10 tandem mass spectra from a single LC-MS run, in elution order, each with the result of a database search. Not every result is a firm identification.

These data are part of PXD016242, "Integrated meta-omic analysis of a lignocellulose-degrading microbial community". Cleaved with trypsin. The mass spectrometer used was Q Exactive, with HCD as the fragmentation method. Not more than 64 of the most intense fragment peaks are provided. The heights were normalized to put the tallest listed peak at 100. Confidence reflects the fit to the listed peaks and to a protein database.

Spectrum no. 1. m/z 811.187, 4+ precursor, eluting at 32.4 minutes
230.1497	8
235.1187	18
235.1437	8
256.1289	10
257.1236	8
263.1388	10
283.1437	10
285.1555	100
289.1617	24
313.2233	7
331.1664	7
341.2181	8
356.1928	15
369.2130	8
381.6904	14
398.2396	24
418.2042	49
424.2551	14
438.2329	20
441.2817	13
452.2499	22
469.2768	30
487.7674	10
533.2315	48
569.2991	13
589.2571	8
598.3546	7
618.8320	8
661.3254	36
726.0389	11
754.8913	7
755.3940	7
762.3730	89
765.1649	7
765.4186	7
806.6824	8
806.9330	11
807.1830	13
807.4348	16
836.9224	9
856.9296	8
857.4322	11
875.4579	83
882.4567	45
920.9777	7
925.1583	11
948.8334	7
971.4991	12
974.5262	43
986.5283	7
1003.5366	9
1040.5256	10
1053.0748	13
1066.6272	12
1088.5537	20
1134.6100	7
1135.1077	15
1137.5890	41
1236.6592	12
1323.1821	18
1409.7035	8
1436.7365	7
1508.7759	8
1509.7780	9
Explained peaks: 289.1617 [y_3 +GGR] | 418.2042 [y_4 +E] | 533.2315 [y_5 +D] | 661.3254 [y_6 +K] | 331.1664 [y_6²⁺] | 762.3730 [y_7 +T] | 381.6904 [y_7²⁺] | 875.4579 [y_8 +L] | 438.2329 [y_8²⁺] | 974.5262 [y_9 +V] | 487.7674 [y_9²⁺] | 1137.5890 [y_10 +Y] | 569.2991 [y_10²⁺] | 1236.6592 [y_11 +V] | 618.8320 [y_11²⁺] | 1436.7365 [y_13 +AE] | 856.9296 [y_15²⁺ +FE] | 920.9777 [y_16²⁺ +K] | 971.4991 [y_17²⁺ +T] | 1088.5537 [y_19²⁺ +PH] | 726.0389 [y_19³⁺] | 1323.1821 [y_24²⁺] | 882.4567 [y_24³⁺] | 925.1583 [y_25³⁺ +K] | 948.8334 [y_26³⁺ +A] | 986.5283 [y_27³⁺ +L] | 285.1555 [b_3 +GQV] | 398.2396 [b_4 +L] | 469.2768 [b_5 +A] | 1066.6272 [b_11] | 1003.5366 [b_19²⁺] | 1053.0748 [b_20²⁺ +V] | 1134.6100 [b_21²⁺ +Y] | 452.2499 [b_5-NH3] | 441.2817 [a_5] | 806.6824 [precursor-H2O⁴⁺] | 806.9330 [precursor-NH3⁴⁺] | 230.1497 [internal-TK] | 235.1187 [internal-PH] | 235.1437 [internal-VY-CO] | 256.1289 [internal-PGT] | 263.1388 [internal-VY] | 313.2233 [internal-LAK] | 341.2181 [internal-QVL] | 369.2130 [internal-PGTI] | 807.1830 [precursor-NH3⁴⁺ isotope] | 807.4348 [precursor-NH3⁴⁺ 2nd isotope] | 857.4322 [y_15²⁺ isotope] | 1135.1077 [b_21²⁺ isotope]
Potential peptides:
1. GQVLAKPGTITPHTKFEAEVYVLTKDEGGR (prob. 0.75)

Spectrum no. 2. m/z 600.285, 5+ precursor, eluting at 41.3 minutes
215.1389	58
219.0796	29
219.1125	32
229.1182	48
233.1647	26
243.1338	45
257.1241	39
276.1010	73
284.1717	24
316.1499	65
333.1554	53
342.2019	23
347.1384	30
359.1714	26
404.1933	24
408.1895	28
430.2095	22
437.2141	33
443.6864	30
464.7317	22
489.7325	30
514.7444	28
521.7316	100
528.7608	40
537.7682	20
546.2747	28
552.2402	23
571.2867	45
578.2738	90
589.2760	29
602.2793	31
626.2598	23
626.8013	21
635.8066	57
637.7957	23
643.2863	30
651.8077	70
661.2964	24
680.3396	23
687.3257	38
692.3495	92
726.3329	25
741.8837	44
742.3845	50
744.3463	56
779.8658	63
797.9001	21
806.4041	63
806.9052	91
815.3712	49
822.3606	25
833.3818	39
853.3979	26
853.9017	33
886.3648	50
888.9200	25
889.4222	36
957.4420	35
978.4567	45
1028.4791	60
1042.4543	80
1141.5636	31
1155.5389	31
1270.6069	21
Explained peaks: 284.1717 [y_2 +HK] | 589.2760 [y_5 +SM(ox)A] | 726.3329 [y_6 +H] | 886.3648 [y_7 +C(cam)] | 443.6864 [y_7²⁺] | 1042.4543 [y_9 +GV] | 521.7316 [y_9²⁺] | 1155.5389 [y_10 +L] | 578.2738 [y_10²⁺] | 651.8077 [y_11²⁺ +F] | 687.3257 [y_12²⁺ +A] | 744.3463 [y_13²⁺ +N] | 779.8658 [y_14²⁺ +A] | 853.3979 [y_15²⁺ +F] | 888.9200 [y_16²⁺ +A] | 978.4567 [y_9-CH4SO] | 489.7325 [y_9-CH4SO²⁺] | 546.2747 [y_10-CH4SO²⁺] | 602.2793 [b_12-H2O²⁺] | 637.7957 [b_13-H2O²⁺] | 257.1241 [internal-ANA] | 333.1554 [internal-FAN] | 404.1933 [internal-AFAN] | 430.2095 [internal-LGVC(cam)] | 853.9017 [y_15²⁺ isotope] | 889.4222 [y_16²⁺ isotope]
Potential peptides:
1. EKM(diox)ANAATIAGMAFANAFLGVC(cam)HSM(ox)AHK (prob. 0.15)
2. EKMANAATIAGM(diox)AFANAFLGVC(cam)HSM(ox)AHK (prob. 0.15)
The doubt is over which residue is modified.

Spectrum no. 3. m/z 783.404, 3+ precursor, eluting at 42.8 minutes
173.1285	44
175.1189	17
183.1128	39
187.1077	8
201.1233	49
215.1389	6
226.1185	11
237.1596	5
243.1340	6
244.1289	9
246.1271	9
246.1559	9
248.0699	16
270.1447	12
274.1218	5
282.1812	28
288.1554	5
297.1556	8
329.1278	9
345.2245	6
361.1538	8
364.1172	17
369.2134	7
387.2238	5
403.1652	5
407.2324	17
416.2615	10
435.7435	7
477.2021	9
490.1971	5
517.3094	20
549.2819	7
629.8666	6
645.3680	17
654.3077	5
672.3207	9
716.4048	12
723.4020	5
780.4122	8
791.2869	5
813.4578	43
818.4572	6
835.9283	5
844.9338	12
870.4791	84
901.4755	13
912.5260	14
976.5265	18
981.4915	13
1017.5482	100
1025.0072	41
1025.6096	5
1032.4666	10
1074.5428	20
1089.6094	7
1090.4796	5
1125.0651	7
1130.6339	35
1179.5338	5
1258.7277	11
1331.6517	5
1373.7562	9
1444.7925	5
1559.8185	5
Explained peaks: 175.1189 [y_1 +R] | 246.1559 [y_2 +A] | 345.2245 [y_3 +V] | 416.2615 [y_4 +A] | 517.3094 [y_5 +T] | 645.3680 [y_6 +Q] | 716.4048 [y_7 +A] | 813.4578 [y_8 +P] | 407.2324 [y_8²⁺] | 870.4791 [y_9 +G] | 435.7435 [y_9²⁺] | 1017.5482 [y_10 +F] | 1258.7277 [y_12 +K(me)V] | 629.8666 [y_12²⁺] | 1373.7562 [y_13 +D] | 1444.7925 [y_14 +A] | 1559.8185 [y_15 +D] | 780.4122 [y_15²⁺] | 844.9338 [y_16²⁺ +E] | 901.4755 [y_17²⁺ +L] | 981.4915 [y_18²⁺ +C(cam)] | 1025.0072 [y_19²⁺ +S] | 1074.5428 [y_20²⁺ +V] | 1125.0651 [y_21²⁺ +T] | 201.1233 [b_2 +VT] | 387.2238 [b_4 +VS] | 1090.4796 [b_10] | 1331.6517 [b_12 +K(me)V] | 835.9283 [y_16-H2O²⁺] | 183.1128 [b_2-H2O] | 282.1812 [b_3-H2O] | 369.2134 [b_4-H2O] | 173.1285 [a_2] | 187.1077 [internal-VS] | 215.1389 [internal-LE-CO] | 226.1185 [internal-GPA] | 243.1340 [internal-LE] | 246.1271 [internal-C(cam)L-CO] | 248.0699 [internal-SC(cam)] | 270.1447 [internal-TVS-H2O] | 274.1218 [internal-C(cam)L] | 288.1554 [internal-TVS] | 297.1556 [internal-PAQ] | 361.1538 [internal-SC(cam)L] | 403.1652 [internal-C(cam)LE] | 490.1971 [internal-SC(cam)LE]
Potential peptides:
1. VTVSC(cam)LEDADK(me)VFGPAQTAVAR (prob. 0.55)

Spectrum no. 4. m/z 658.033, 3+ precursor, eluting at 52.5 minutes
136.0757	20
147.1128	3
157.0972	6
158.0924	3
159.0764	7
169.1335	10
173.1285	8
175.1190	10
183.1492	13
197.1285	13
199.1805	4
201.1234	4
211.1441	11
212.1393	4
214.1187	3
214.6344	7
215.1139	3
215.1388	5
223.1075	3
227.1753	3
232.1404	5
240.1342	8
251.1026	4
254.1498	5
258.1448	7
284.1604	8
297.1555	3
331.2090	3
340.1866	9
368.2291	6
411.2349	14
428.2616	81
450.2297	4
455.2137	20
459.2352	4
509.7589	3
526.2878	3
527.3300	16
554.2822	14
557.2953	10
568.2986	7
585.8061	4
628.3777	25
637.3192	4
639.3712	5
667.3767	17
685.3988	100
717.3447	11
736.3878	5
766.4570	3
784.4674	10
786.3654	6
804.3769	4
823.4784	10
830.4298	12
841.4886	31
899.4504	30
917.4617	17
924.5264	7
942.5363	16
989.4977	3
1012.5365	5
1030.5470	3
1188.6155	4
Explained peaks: 175.1190 [y_1 +R] | 232.1404 [y_2 +G] | 331.2090 [y_3 +V] | 428.2616 [y_4 +P] | 214.6344 [y_4²⁺] | 527.3300 [y_5 +V] | 628.3777 [y_6 +T] | 685.3988 [y_7 +G] | 784.4674 [y_8 +V] | 841.4886 [y_9 +G] | 942.5363 [y_10 +T] | 211.1441 [b_2 +IP] | 568.2986 [b_5 +IQ(deam)D] | 830.4298 [b_7 +VY] | 917.4617 [b_8 +S] | 1030.5470 [b_9 +I] | 1188.6155 [b_11 +TG] | 158.0924 [y_1-NH3] | 215.1139 [y_2-NH3] | 411.2349 [y_4-NH3] | 766.4570 [y_8-H2O] | 823.4784 [y_9-H2O] | 924.5264 [y_10-H2O] | 899.4504 [b_8-H2O] | 1012.5365 [b_9-H2O] | 183.1492 [a_2] | 157.0972 [internal-GV] | 159.0764 [internal-TG] | 169.1335 [internal-VP-CO] | 173.1285 [internal-SI-CO] | 197.1285 [internal-VP] | 201.1234 [internal-SI] | 214.1187 [internal-GVG] | 215.1388 [internal-IT] | 223.1075 [internal-YS-CO] | 240.1342 [internal-TGV-H2O] | 251.1026 [internal-YS] | 254.1498 [internal-PVG] | 258.1448 [internal-TGV] | 340.1866 [internal-PIQ(deam)] | 455.2137 [internal-PIQ(deam)D] | 554.2822 [internal-PIQ(deam)DV] | 717.3447 [internal-PIQ(deam)DVY] | 136.0757 [Y immonium]
Potential peptides:
1. IPIQ(deam)DVYSITGVGTVPVGR (prob. 0.95)

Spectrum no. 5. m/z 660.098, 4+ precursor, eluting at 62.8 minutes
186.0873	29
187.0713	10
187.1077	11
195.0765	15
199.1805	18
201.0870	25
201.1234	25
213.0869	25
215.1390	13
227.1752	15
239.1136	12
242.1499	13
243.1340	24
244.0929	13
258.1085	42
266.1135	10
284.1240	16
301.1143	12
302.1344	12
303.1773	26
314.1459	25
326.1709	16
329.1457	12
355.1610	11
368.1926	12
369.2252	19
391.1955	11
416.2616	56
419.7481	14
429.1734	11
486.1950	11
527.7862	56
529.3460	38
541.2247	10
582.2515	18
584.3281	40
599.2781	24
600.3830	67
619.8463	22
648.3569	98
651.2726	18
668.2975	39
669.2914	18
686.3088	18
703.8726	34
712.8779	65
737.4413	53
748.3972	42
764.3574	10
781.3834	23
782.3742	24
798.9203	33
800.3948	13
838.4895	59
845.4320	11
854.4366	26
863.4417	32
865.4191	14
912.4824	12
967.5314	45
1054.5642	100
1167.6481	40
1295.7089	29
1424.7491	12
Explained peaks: 303.1773 [y_2 +QR] | 416.2616 [y_3 +L] | 529.3460 [y_4 +I] | 600.3830 [y_5 +A] | 737.4413 [y_6 +H] | 369.2252 [y_6²⁺] | 186.0873 [b_2 +NA] | 314.1459 [b_3 +Q] | 429.1734 [b_4 +D] | 486.1950 [b_5 +G] | 599.2781 [b_6 +I] | 686.3088 [b_7 +S] | 912.4824 [b_9 +LI] | 582.2515 [b_6-NH3] | 668.2975 [b_7-H2O] | 781.3834 [b_8-H2O] | 782.3742 [b_8-NH3] | 242.1499 [internal-GAL] | 258.1085 [internal-AEG] | 284.1240 [internal-TAE-H2O] | 301.1143 [internal-QDG] | 302.1344 [internal-TAE] | 329.1457 [internal-AEGA]
Potential peptides:
1. NAQDGISLIQTAEGALDEAHAILQR as its M+3 isotope (prob. 0.99)

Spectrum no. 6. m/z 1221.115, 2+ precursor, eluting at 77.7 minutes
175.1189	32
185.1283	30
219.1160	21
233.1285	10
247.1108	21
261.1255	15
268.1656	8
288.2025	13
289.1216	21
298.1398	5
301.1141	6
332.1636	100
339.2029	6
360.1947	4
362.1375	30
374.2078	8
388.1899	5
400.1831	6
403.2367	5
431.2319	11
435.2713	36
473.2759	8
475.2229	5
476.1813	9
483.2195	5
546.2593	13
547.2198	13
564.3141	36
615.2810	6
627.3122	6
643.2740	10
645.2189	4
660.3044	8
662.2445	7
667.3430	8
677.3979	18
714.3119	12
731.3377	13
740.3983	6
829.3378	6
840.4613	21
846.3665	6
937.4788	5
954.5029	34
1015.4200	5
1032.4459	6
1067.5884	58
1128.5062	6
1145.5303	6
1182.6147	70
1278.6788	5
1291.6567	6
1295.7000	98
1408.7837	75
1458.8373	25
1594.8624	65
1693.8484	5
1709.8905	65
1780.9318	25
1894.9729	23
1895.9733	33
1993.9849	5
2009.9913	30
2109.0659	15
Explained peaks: 175.1189 [y_1 +R] | 288.2025 [y_2 +L] | 435.2713 [y_3 +F] | 564.3141 [y_4 +E] | 677.3979 [y_5 +I] | 840.4613 [y_6 +Y] | 954.5029 [y_7 +N] | 1067.5884 [y_8 +L] | 1182.6147 [y_9 +D] | 1295.7000 [y_10 +L] | 1408.7837 [y_11 +L] | 1594.8624 [y_12 +W] | 1709.8905 [y_13 +D] | 1780.9318 [y_14 +A] | 1894.9729 [y_15 +N] | 2009.9913 [y_16 +D] | 2109.0659 [y_17 +V] | 185.1283 [b_2 +AI] | 332.1636 [b_3 +M(ox)] | 431.2319 [b_4 +V] | 546.2593 [b_5 +D] | 660.3044 [b_6 +N] | 731.3377 [b_7 +A] | 846.3665 [b_8 +D] | 1032.4459 [b_9 +W] | 1145.5303 [b_10 +L] | 937.4788 [y_7-NH3] | 1278.6788 [y_10-NH3] | 268.1656 [b_3-CH4SO] | 643.2740 [b_6-NH3] | 667.3430 [b_7-CH4SO] | 714.3119 [b_7-NH3] | 829.3378 [b_8-NH3] | 1015.4200 [b_9-NH3] | 1128.5062 [b_10-NH3] | 403.2367 [a_4] | 219.1160 [internal-M(ox)V-CO] | 247.1108 [internal-M(ox)V] | 261.1255 [internal-IM(ox)] | 301.1141 [internal-DNA] | 360.1947 [internal-IM(ox)V] | 362.1375 [internal-M(ox)VD] | 400.1831 [internal-VDNA] | 475.2229 [internal-IM(ox)VD] | 476.1813 [internal-M(ox)VDN] | 1895.9733 [y_15 isotope]
Potential peptides:
1. AIM(ox)VDNADWLLDLNYIEFLR as its M+1 isotope (prob. 0.99)

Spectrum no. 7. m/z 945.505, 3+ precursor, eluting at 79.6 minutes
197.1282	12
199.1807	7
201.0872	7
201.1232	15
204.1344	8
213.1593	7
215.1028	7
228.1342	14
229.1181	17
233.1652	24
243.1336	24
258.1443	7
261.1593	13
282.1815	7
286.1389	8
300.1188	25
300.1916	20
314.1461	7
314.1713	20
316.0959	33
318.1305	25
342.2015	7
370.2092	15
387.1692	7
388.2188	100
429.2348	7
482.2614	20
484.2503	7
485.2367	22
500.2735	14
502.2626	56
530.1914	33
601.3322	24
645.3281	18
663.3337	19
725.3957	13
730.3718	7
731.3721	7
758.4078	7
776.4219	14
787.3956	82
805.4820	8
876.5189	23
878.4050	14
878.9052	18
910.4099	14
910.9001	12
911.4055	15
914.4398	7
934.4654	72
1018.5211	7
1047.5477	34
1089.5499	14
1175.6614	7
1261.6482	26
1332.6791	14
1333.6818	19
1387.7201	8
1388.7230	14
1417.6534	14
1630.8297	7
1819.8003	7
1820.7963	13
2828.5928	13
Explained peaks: 204.1344 [y_2 +GK] | 388.2188 [y_4 +PS] | 502.2626 [y_5 +N] | 601.3322 [y_6 +V] | 730.3718 [y_7 +E] | 787.3956 [y_8 +G] | 934.4654 [y_9 +F] | 1047.5477 [y_10 +L] | 1261.6482 [y_12 +DV] | 1332.6791 [y_13 +A] | 1630.8297 [y_17] | 300.1916 [b_3 +SVL] | 429.2348 [b_4 +E] | 500.2735 [b_5 +A] | 663.3337 [b_6 +Y] | 776.4219 [b_7 +L] | 1018.5211 [b_10 +GGQ] | 1089.5499 [b_11 +A] | 1387.7201 [b_15] | 370.2092 [y_4-H2O] | 484.2503 [y_5-H2O] | 485.2367 [y_5-NH3] | 282.1815 [b_3-H2O] | 482.2614 [b_5-H2O] | 645.3281 [b_6-H2O] | 758.4078 [b_7-H2O] | 201.0872 [internal-EA] | 201.1232 [internal-EV-CO] | 213.1593 [internal-VL] | 215.1028 [internal-DV] | 228.1342 [internal-LGG] | 229.1181 [internal-EV] | 233.1652 [internal-LF-CO] | 243.1336 [internal-LE] | 261.1593 [internal-LF] | 286.1389 [internal-ADV] | 314.1461 [internal-GGQA] | 314.1713 [internal-LEA] | 342.2015 [internal-VLE] | 731.3721 [y_7 isotope] | 1333.6818 [y_13 isotope] | 1388.7230 [b_15 isotope]
Potential peptides:
1. SVLEAYLGGQALGGALADVLFGEVNPSGK as its M+2 isotope (prob. 0.99)

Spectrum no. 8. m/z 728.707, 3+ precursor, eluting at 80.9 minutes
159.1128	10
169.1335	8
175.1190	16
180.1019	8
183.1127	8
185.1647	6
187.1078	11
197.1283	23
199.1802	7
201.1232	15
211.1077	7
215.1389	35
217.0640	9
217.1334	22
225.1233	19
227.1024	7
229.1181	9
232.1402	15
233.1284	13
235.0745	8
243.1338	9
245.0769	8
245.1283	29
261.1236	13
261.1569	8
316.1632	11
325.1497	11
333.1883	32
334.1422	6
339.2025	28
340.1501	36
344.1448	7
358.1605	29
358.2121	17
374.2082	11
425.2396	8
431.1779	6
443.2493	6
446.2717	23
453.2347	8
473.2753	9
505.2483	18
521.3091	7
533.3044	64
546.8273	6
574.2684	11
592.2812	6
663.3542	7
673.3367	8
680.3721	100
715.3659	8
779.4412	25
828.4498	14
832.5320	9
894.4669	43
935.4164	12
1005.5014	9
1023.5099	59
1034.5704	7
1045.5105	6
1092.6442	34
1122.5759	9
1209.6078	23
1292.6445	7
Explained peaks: 175.1190 [y_1 +R] | 232.1402 [y_2 +G] | 333.1883 [y_3 +T] | 446.2717 [y_4 +I] | 533.3044 [y_5 +S] | 680.3721 [y_6 +F] | 779.4412 [y_7 +V] | 894.4669 [y_8 +D] | 1023.5099 [y_9 +E] | 1122.5759 [y_10 +V] | 1209.6078 [y_11 +S] | 243.1338 [b_2 +Q(deam)I] | 358.1605 [b_3 +D] | 715.3659 [b_6 +LPF] | 828.4498 [b_7 +L] | 316.1632 [y_3-NH3] | 1005.5014 [y_9-H2O] | 1292.6445 [y_12-CH4SO] | 225.1233 [b_2-H2O] | 340.1501 [b_3-H2O] | 453.2347 [b_4-H2O] | 215.1389 [a_2] | 159.1128 [internal-SV-CO] | 183.1127 [internal-SI-H2O] | 187.1078 [internal-SV] | 201.1232 [internal-SI] | 217.0640 [internal-M(ox)S-H2O] | 217.1334 [internal-PF-CO] | 229.1181 [internal-ID] | 235.0745 [internal-M(ox)S] | 245.0769 [internal-ED] | 245.1283 [internal-PF] | 334.1422 [internal-M(ox)SV] | 344.1448 [internal-VED] | 358.2121 [internal-LPF] | 431.1779 [internal-SVED] | 505.2483 [internal-PFLM(ox)] | 592.2812 [internal-PFLM(ox)S]
Potential peptides:
1. Q(deam)IDLPFLM(ox)SVEDVFSITGR (prob. 0.99)

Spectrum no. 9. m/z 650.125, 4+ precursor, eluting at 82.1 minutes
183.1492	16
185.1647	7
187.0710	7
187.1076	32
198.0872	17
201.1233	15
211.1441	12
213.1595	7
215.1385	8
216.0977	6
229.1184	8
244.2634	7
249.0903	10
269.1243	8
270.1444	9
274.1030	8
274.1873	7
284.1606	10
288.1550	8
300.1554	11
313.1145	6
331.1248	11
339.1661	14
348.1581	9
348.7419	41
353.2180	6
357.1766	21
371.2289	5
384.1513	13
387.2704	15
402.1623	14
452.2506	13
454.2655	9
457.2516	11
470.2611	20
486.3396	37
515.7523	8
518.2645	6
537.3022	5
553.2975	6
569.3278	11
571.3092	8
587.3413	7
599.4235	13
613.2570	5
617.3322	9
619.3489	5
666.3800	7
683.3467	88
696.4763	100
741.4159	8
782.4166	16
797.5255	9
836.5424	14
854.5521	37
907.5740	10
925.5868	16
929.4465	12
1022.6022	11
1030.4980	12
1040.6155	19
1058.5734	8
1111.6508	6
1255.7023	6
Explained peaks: 274.1873 [y_2 +VR] | 387.2704 [y_3 +L] | 486.3396 [y_4 +V] | 599.4235 [y_5 +I] | 696.4763 [y_6 +P] | 348.7419 [y_6²⁺] | 797.5255 [y_7 +T] | 854.5521 [y_8 +G] | 925.5868 [y_9 +A] | 1040.6155 [y_10 +D] | 1111.6508 [y_11 +A] | 1255.7023 [y_13 +GS] | 187.1076 [b_2 +SV] | 288.1550 [b_3 +T] | 587.3413 [b_6 +SIV] | 1058.5734 [b_11] | 836.5424 [y_8-H2O] | 907.5740 [y_9-H2O] | 1022.6022 [y_10-H2O] | 619.3489 [y_13-H2O²⁺] | 270.1444 [b_3-H2O] | 357.1766 [b_4-H2O] | 470.2611 [b_5-H2O] | 569.3278 [b_6-H2O] | 741.4159 [b_8-H2O] | 183.1492 [internal-PI-CO] | 185.1647 [internal-IV-CO] | 187.0710 [internal-AD] | 198.0872 [internal-AGS-H2O] | 201.1233 [internal-VT] | 211.1441 [internal-PI] | 213.1595 [internal-IV] | 215.1385 [internal-TL] | 216.0977 [internal-AGS] | 229.1184 [internal-DL] | 274.1030 [internal-SAD] | 300.1554 [internal-LAD] | 331.1248 [internal-GSAD] | 371.2289 [internal-SIVA]
Potential peptides:
1. SVTSIVATLADLVAGSADAGTPIVLVR as its M+1 isotope (prob. 0.99)

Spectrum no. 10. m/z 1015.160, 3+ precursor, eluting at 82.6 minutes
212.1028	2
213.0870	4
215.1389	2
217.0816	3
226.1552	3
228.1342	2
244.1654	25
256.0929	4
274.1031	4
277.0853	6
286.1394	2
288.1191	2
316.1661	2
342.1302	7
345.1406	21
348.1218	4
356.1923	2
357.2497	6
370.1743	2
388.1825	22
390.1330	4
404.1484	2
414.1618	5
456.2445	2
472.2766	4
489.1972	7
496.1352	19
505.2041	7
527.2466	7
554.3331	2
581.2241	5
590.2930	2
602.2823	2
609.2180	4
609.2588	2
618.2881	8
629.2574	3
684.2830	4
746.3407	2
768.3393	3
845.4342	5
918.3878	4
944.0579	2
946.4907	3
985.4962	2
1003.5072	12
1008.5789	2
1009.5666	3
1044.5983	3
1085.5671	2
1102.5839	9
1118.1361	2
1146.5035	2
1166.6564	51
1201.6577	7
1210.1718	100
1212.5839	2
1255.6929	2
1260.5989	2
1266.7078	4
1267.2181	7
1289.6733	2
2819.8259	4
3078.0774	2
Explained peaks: 244.1654 [y_2 +PK] | 357.2497 [y_3 +I] | 845.4342 [y_7] | 946.4907 [y_8 +T] | 1003.5072 [y_9 +G] | 1102.5839 [y_10 +V] | 1201.6577 [y_11 +V] | 1212.5839 [y_23²⁺] | 505.2041 [b_6] | 618.2881 [b_7 +I] | 746.3407 [b_9 +GA] | 1146.5035 [b_13] | 226.1552 [y_2-H2O] | 985.4962 [y_9-H2O] | 1260.5989 [y_24-NH3²⁺] | 590.2930 [a_7] | 228.1342 [internal-GAV] | 286.1394 [internal-AVD] | 342.1302 [internal-PDE] | 348.1218 [internal-M(ox)EA] | 489.1972 [internal-PDEF] | 602.2823 [internal-PDEFI]
Potential peptides:
1. GDFGGAIGAVDDALM(ox)EAFSVVGTPDEFIPK as its M+2 isotope (prob. 0.90)